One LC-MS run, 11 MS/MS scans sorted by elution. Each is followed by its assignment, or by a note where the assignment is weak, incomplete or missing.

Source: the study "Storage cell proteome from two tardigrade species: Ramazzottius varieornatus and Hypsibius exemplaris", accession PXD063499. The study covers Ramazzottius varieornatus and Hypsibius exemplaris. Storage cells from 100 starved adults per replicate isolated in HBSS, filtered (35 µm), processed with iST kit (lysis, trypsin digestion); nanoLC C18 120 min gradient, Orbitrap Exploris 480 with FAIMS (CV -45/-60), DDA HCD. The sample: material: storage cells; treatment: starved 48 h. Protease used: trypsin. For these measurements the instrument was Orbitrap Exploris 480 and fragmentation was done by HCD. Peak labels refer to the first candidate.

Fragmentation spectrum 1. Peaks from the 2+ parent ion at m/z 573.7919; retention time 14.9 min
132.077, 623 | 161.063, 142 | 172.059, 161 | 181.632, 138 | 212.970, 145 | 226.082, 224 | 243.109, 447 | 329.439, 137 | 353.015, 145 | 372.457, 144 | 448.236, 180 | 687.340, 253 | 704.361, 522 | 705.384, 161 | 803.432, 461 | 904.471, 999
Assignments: y4 448.236, y6 +QQ 704.361, y7 +V 803.432, y8 +T 904.471, b2 +NQ 243.109, y6-NH3 687.340, b2-NH3 226.082
Match: NQTVQQETAK (fairly confident, 90%)

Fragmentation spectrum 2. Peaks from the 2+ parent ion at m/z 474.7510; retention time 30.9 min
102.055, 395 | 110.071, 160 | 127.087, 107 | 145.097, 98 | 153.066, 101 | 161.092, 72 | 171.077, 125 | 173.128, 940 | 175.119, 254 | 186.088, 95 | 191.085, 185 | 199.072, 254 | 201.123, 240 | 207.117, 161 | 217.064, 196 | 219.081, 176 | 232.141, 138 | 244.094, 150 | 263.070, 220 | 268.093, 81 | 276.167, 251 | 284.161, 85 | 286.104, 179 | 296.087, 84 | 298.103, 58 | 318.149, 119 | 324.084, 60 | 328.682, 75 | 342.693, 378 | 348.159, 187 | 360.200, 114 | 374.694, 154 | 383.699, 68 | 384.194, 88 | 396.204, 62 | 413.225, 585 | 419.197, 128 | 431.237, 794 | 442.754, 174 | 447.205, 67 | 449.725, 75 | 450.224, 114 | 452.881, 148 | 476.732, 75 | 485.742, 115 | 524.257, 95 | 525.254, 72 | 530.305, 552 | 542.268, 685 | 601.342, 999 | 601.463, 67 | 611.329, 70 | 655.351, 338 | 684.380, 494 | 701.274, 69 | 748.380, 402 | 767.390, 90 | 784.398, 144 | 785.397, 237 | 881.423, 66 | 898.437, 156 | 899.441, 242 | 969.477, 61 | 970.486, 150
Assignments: y1 +R 175.119, y2 +G 232.141, y3 +Q 360.200, y4 +A 431.237, y5 +V 530.305, y6 +A 601.342, y7 +M(+15.99) 748.380, y7^2 374.694, b2 +SL 201.123, b3 +M(+15.99) 348.159, b4 +A 419.197, y7-CH4SO 684.380, y7-CH4SO^2 342.693, b3-CH4SO 284.161, a2 173.128, precursor-CH4SO^2 442.754, int. M(+15.99)AV 318.149
Match: SLM(+15.99)AVAQGR (confident, 98%)
Probably co-isolated: M(+15.99)DSTANELEHTR, 3+, precursor 473.88. Ions: b2 263.070, y2 276.167, y3 413.225, y4 542.268, y5 655.351, y6 784.398, y7 898.437, y8 969.477

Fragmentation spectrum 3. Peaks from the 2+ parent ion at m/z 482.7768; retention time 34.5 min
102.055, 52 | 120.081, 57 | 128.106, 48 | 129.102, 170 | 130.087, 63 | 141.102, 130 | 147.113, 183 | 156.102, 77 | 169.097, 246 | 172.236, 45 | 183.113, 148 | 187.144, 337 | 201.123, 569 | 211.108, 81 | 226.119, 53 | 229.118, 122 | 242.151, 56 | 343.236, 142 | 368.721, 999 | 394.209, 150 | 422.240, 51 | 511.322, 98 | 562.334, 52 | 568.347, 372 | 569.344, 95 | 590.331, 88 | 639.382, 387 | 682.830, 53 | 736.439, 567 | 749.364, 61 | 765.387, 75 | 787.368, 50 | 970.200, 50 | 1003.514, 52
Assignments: y1 +K 147.113, y3 +PV 343.236, y5 +PA 511.322, y6 +G 568.347, y7 +A 639.382, y8 +P 736.439, y8^2 368.721, b2 +EV 229.118, y1-H2O 129.102, y1-NH3 130.087, b2-H2O 211.108, a1 102.055, a2 201.123, int. PA-CO 141.102, int. PA 169.097, int. PAG 226.119, int. PAGPA 394.209
Match: EVPAGPAPVK (confident, 98%)

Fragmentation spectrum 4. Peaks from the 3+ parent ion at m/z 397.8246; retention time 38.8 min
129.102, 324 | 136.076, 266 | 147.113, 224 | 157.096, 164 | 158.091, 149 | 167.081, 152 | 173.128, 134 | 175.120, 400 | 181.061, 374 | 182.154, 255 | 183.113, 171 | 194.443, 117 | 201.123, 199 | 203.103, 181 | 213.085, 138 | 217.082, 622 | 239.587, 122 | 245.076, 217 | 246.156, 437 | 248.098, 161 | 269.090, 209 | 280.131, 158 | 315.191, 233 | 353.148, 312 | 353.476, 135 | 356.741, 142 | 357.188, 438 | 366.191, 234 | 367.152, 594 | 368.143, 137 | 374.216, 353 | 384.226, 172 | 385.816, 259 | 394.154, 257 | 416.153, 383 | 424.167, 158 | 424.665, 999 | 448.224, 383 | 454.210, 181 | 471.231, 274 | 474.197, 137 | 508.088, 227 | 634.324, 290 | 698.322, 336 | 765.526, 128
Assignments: no assignments
Match: no confident match

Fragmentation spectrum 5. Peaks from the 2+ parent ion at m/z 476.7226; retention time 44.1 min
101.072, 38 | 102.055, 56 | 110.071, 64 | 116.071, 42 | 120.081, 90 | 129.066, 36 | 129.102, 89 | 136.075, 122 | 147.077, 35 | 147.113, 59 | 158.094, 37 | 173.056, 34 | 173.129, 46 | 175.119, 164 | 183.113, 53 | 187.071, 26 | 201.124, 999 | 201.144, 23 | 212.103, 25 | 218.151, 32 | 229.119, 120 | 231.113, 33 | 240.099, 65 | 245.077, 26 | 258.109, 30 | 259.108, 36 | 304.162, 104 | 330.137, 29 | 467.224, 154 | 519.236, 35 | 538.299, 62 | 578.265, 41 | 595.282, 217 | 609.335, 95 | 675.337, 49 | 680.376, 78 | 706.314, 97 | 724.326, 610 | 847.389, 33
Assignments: y1 +R 175.119, y2 +E 304.162, y3 +Y 467.224, y4 +Q 595.282, y5 +E 724.326, b2 +DI 229.119, y1-NH3 158.094, y5-H2O 706.314, a2 201.124, int. EQ-H2O 240.099, int. EQ 258.109, imm Q 101.072, imm E 102.055, imm Y 136.075
Match: DIEQYER (fairly confident, 90%)

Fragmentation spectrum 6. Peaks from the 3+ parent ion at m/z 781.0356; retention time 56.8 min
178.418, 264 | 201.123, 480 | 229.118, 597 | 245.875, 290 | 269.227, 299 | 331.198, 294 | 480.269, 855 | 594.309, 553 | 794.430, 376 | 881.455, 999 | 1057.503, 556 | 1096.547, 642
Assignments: y4 480.269, y5 +N 594.309, y7 +TV 794.430, y8 +S 881.455, y10 +SQ 1096.547, b2 +ID 229.118, a2 201.123
Match: IDSDENETVELSQSTVNPHAR (fairly confident, 90%)

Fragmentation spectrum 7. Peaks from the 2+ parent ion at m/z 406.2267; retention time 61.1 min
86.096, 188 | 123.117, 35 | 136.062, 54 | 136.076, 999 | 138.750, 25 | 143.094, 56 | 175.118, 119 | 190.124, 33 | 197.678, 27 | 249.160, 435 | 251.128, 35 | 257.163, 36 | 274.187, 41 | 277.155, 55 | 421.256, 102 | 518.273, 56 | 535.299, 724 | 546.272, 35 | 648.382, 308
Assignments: y1 +R 175.118, y3 +VF 421.256, y5 +GG 535.299, y6 +L 648.382, b2 +YL 277.155, y5-NH3 518.273, a2 249.160, imm L/I 86.096, imm Y 136.076
Match: YLGGVFR (leaning, 70%)

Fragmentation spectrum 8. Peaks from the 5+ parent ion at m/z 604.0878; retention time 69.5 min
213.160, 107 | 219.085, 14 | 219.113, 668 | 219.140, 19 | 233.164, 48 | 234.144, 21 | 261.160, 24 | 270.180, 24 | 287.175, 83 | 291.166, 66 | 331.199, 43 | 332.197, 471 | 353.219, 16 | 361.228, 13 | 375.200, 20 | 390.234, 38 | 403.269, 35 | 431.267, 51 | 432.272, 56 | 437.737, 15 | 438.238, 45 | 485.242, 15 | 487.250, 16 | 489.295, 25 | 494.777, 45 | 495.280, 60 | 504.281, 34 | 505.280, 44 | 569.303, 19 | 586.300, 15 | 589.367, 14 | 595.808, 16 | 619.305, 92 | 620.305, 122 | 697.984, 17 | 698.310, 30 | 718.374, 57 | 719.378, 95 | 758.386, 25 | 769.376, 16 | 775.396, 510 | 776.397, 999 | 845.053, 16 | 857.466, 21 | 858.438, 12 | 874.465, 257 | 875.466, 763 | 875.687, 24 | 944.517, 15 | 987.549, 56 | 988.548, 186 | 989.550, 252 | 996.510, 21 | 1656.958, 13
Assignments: no assignments
Match: unknown
A peptide near this m/z would explain some peaks: AFIVGVDNVGSK, 2+, precursor 603.33. Ions: b2 219.113, y2 234.144, y3 291.166, b3 332.197, y4 390.234, b4 431.267, y5 504.281, y6 619.305, y7 718.374, y8 775.396, y9 874.465, y10 987.549

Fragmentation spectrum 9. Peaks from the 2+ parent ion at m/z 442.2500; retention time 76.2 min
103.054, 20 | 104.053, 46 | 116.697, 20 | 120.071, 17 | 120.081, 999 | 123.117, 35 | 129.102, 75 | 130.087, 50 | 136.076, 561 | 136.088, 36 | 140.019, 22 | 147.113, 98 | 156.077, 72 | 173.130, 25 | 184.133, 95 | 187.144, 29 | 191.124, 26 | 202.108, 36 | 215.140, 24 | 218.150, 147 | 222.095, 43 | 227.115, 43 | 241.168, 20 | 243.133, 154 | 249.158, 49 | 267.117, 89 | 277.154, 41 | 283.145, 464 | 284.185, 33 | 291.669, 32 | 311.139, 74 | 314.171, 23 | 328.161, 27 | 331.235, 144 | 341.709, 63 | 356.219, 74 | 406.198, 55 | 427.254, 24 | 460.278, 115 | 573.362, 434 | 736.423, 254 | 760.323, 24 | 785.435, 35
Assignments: y1 +K 147.113, y2 +A 218.150, y3 +L 331.235, y4 +E 460.278, y5 +L 573.362, y6 +Y 736.423, b2 +FY 311.139, y1-H2O 129.102, y1-NH3 130.087, a2 283.145, int. LE-CO 215.140, int. LE 243.133, int. YL-CO 249.158, int. YL 277.154, int. ELA 314.171, int. LEL 356.219, int. YLE 406.198, int. LELA 427.254, imm F 120.081, imm Y 136.076
Match: FYLELAK (confident, 98%)

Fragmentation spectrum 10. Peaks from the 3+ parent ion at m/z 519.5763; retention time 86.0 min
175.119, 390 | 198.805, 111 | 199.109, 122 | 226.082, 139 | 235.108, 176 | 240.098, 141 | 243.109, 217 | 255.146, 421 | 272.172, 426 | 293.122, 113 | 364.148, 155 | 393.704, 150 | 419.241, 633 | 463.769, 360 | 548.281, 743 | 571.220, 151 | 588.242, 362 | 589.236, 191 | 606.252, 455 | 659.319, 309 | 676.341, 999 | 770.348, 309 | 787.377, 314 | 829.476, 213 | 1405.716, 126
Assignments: y1 +R 175.119, y2 +P 272.172, y3 +F 419.241, y4 +E 548.281, y5 +Q 676.341, b2 +QN 243.109, b5 +TFD 606.252, y2-NH3 255.146, y5-NH3 659.319, y6-NH3 787.377, b2-NH3 226.082, b5-H2O 588.242, int. TFD 364.148
Match: QNTFDFQQEFPR (confident, 99%)

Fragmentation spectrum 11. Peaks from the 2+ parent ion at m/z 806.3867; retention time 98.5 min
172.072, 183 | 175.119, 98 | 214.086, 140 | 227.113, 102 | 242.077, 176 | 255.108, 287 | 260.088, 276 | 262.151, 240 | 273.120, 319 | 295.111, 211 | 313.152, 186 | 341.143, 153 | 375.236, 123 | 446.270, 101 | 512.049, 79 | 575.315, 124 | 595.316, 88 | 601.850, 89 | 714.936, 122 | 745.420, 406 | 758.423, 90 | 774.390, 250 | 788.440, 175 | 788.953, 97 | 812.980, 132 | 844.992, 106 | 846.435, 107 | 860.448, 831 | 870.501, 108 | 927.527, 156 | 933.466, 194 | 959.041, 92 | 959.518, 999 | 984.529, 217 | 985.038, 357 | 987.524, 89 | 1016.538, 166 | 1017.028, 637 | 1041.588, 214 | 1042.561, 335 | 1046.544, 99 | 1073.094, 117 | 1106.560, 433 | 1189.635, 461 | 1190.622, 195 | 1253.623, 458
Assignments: y1 +R 175.119, y3 +SL 375.236, y4 +A 446.270, y5 +E 575.315, y7 +GL 745.420, y8 +D 860.448, y9 +V 959.518, y10 +M(+15.99) 1106.560, y11 +F 1253.623, b3 +GDS 260.088, y10-CH4SO 1042.561, b3-H2O 242.077, b4-H2O 341.143, precursor-CH4SO^2 774.390
Match: GDSVFM(+15.99)VDGLEASLR (confident, 99%)